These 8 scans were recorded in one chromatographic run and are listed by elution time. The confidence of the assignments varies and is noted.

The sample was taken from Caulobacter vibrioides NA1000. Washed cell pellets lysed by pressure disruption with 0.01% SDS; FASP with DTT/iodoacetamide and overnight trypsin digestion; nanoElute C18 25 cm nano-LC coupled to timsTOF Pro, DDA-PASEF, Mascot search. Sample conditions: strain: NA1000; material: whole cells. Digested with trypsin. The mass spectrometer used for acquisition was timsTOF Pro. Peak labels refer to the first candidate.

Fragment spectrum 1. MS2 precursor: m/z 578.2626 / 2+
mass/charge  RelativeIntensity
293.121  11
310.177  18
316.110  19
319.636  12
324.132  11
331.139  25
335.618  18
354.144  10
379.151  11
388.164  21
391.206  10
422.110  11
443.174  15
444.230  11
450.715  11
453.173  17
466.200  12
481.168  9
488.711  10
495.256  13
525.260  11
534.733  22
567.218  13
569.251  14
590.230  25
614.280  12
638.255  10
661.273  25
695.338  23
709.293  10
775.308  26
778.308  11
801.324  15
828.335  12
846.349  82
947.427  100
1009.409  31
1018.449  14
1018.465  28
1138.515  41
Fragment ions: {"y2": 310.177, "y4": 495.256, "y6": 695.338, "y8": 947.427, "y9": 1018.465, "b5": 590.230, "b6": 661.273, "b6 2+": 331.139, "b7": 775.308, "b7 2+": 388.164, "b8": 846.349, "b9": 1009.409, "b4-H2O": 443.174, "b7-H2O 2+": 379.151, "b8-H2O": 828.335, "prec-H2O 2+": 569.251, "internal AHD": 324.132, "internal AHDE": 453.173}
Sequences that fit:
* HAHDEANAYK, 0.99
Theoretical neutral mass: 1154.5105 Da; Precursor mass error: +0.1 ppm; Bonds covered: 8 of 9; Order not shown by the fragments: H3-D4

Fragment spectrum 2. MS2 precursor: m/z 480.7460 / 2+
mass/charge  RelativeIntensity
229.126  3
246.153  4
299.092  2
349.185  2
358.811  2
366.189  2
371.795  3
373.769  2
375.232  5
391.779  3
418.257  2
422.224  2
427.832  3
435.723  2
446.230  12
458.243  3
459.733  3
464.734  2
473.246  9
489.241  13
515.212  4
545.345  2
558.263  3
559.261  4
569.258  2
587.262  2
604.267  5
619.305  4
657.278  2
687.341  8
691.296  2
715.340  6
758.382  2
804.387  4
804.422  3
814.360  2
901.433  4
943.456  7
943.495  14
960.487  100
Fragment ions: {"y2": 246.153, "y5": 489.241, "y6": 604.267, "y7": 691.296, "y8": 804.387, "b7": 715.340, "y2-NH3": 229.126, "b6-NH3": 569.258, "a7": 687.341, "prec": 960.487}
Sequences that fit:
* RLSN(+0.98)GGEAR, 0.99
Theoretical neutral mass: 959.4785 Da; Precursor mass error: -1.1 ppm; Bonds covered: 5 of 8; Order not shown by the fragments: G5-E7, A8-R9

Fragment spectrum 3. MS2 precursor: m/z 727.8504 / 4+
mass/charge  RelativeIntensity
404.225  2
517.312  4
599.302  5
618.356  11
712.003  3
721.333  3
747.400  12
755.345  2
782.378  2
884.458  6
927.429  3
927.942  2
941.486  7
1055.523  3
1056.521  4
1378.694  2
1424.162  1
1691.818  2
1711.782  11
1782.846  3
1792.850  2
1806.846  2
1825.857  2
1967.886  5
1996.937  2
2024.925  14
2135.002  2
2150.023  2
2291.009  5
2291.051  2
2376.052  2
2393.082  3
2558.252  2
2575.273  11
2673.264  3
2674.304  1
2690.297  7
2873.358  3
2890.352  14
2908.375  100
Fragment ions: {"y4": 404.225, "y5": 517.312, "y6": 618.356, "y7": 747.400, "y8": 884.458, "y9": 941.486, "y10": 1055.523, "y12 2+": 599.302, "y21": 2150.023, "y26": 2690.297, "b16": 1711.782, "b18 2+": 927.429, "b19": 1967.886, "b20": 2024.925, "b21 3+": 721.333, "b22": 2291.009, "y25-H2O": 2558.252, "y26-NH3": 2673.264, "a20": 1996.937, "prec": 2908.375}
Sequences that fit:
* SMNNVGRPTRPEAAN(+0.98)DAANGHETLTGAR, 0.40
* SMN(+0.98)NVGRPTRPEAANDAANGHETLTGAR, 0.35
* SMNN(+0.98)VGRPTRPEAANDAANGHETLTGAR, 0.10
Too few site-determining ions to place the modification firmly.

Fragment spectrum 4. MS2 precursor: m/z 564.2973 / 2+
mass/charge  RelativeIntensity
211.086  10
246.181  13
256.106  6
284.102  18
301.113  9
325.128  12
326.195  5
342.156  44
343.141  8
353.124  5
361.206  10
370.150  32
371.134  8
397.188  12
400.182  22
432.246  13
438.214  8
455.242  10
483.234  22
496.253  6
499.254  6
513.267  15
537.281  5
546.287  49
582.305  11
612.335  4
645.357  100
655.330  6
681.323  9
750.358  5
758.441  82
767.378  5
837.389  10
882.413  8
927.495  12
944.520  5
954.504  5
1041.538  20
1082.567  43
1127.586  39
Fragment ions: {"y2": 246.181, "y3": 361.206, "y4": 432.246, "y5": 546.287, "y6": 645.357, "y7": 758.441, "y8": 944.520, "b3": 370.150, "b4": 483.234, "b5": 582.305, "b7": 767.378, "b8": 882.413, "y8-NH3": 927.495, "b3-NH3": 353.124, "b7-NH3": 750.358, "a3": 342.156, "a4": 455.242, "prec": 1127.586, "internal S(-18.01)W": 256.106, "internal NAD": 301.113, "internal VNAD": 400.182}
Sequences that fit:
* NS(-18.01)WLVNADVK, 0.90
Theoretical neutral mass: 1126.5771 Da; Precursor mass error: +2.6 ppm; Bonds covered: 7 of 9; Order not shown by the fragments: N1-S2, V9-K10

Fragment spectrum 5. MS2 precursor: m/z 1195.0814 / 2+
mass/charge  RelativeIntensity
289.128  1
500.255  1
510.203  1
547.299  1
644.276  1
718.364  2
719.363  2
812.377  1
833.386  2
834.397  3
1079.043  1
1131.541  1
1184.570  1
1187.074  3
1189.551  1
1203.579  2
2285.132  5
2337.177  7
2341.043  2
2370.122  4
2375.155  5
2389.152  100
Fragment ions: {"y5": 547.299, "y7": 718.364, "y8": 833.386, "b12": 1131.541, "y2-NH3": 289.128, "b7-NH3": 644.276, "b13-H2O": 1184.570, "prec": 2389.152}
Sequences that fit:
* YANGPSAGQAITAPGSLN(+0.98)GNGLAMR, 0.45
* YANGPSAGQAITAPGSLNGN(+0.98)GLAMR, 0.10
Too few site-determining ions to place the modification firmly.

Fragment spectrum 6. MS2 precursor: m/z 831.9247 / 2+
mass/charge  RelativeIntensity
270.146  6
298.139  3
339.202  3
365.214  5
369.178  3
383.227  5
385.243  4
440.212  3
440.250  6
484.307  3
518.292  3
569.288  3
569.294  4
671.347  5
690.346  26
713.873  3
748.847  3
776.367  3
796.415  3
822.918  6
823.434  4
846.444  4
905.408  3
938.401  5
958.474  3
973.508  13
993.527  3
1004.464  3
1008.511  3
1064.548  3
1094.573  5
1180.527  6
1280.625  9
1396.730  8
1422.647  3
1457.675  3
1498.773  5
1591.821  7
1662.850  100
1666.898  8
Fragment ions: {"y6": 690.346, "y7": 846.444, "y8": 993.527, "y9": 1094.573, "y11": 1280.625, "y14": 1591.821, "y14 2+": 796.415, "b3": 270.146, "b4": 383.227, "b5": 440.250, "b6": 569.294, "b9": 973.508, "b13": 1396.730, "b4-H2O": 365.214, "prec-H2O 2+": 822.918, "prec": 1662.850}
Sequences that fit:
* APTLGETFRPPTQTF, 0.99
Theoretical neutral mass: 1661.8413 Da; Precursor mass error: -3.9 ppm; Bonds covered: 9 of 14; Order not shown by the fragments: P2-T3, P10-Q13, T14-F15

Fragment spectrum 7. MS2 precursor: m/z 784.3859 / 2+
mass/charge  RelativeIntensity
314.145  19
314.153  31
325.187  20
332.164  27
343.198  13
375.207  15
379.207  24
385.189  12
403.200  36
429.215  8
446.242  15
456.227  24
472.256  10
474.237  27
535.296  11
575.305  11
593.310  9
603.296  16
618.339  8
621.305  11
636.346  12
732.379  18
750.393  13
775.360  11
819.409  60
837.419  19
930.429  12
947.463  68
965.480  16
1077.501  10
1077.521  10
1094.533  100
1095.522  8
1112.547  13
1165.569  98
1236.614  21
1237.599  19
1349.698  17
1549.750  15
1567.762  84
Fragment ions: no assignments
Sequences that fit: no peptide assigned

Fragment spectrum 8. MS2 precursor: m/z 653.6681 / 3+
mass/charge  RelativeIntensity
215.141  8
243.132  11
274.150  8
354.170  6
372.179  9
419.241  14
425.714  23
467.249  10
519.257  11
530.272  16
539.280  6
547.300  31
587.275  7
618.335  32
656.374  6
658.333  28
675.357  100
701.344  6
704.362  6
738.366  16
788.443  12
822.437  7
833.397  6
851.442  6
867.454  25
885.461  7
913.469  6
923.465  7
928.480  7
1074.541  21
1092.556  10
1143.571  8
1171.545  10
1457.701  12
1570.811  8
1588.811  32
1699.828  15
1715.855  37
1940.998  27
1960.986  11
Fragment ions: {"y3": 419.241, "y4": 547.300, "y4 2+": 274.150, "y5": 618.335, "y6": 675.357, "y7": 788.443, "b2": 243.132, "b3": 372.179, "b8": 928.480, "b10": 1171.545, "y4-NH3": 530.272, "y6-NH3": 658.333, "y8-NH3": 885.461, "y13-NH3": 1457.701, "y14-NH3": 1570.811, "y15-NH3": 1699.828, "b3-H2O": 354.170, "b4-H2O": 467.249, "a2": 215.141, "internal KFEN": 519.257}
Sequences that fit:
* EIELAD(-18.01)KFENLGAQMIR, 0.20
* EIELADKFE(-18.01)NLGAQMIR, 0.15
Too few site-determining ions to place the modification firmly.